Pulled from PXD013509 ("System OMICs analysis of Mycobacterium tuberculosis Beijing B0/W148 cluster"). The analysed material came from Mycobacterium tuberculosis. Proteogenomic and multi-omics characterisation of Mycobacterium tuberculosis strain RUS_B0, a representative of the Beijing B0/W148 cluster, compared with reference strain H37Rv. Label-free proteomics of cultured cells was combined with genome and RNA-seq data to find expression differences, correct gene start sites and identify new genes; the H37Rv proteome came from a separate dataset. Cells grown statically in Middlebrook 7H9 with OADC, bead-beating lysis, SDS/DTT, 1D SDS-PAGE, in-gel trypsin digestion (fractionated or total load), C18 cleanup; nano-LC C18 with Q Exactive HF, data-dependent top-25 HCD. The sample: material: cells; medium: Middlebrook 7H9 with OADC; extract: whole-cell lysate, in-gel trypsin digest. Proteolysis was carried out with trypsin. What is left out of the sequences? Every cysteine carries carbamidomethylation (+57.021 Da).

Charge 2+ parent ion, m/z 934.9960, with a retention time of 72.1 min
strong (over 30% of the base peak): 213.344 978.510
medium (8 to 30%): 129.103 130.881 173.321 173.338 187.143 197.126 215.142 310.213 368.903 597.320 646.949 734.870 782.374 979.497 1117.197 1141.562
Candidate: LTIASEIYPVLCGSAFK
P(correct): 90%
Formula: C86H137N19O25S
Intensity explained: 46%
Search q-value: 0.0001
Protein: Elongation factor G (fusA, P9WNM7)
Position in protein: 252-268
Precursor neutral mass: 1867.977 Da
Peaks accounted for:
y7: 782.374
y9: 978.510
y10: 1141.562
b2: 215.142
y1-H2O: 129.103
b2-H2O: 197.126
b3-H2O: 310.213
b6-H2O: 597.320
a2: 187.143